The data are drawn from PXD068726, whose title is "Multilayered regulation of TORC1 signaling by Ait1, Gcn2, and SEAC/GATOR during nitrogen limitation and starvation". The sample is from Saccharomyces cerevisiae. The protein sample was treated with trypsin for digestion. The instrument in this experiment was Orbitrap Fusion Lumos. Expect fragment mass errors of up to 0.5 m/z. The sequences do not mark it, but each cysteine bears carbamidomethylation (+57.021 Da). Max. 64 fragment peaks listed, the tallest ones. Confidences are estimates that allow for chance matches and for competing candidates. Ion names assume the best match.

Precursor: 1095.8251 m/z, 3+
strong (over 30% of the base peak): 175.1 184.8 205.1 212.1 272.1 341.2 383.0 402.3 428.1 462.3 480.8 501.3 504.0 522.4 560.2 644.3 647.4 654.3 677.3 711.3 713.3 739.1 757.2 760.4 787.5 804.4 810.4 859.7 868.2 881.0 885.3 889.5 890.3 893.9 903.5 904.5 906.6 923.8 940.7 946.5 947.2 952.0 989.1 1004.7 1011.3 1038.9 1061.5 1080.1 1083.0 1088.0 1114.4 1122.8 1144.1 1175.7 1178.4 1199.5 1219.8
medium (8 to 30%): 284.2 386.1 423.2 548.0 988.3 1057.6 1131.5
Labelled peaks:
175.1: y_1
402.3: y_3
560.2: y_5
647.4: y_6
760.4: y_7
889.5: y_8
946.5: y_9
1061.5: y_10
548.0: b_9 2+
890.3: y_8 iso1
Rank 1: KM(ox)GEYNDLQPSSSSNNNNNNDGELSGTNLR
Certainty: 90%
Elemental formula: C129H205N43O56S | Calculated monoisotopic mass: 3284.4236 Da | Mass error: +9.1 ppm | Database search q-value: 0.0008 | Source protein: ARS-binding factor 1 (ABF1, P14164) | Position in protein: 435-464 | Protein's organism: Saccharomyces cerevisiae | Order taken from the database: K1-Q9, P10-N20, G26-T27, N28-L29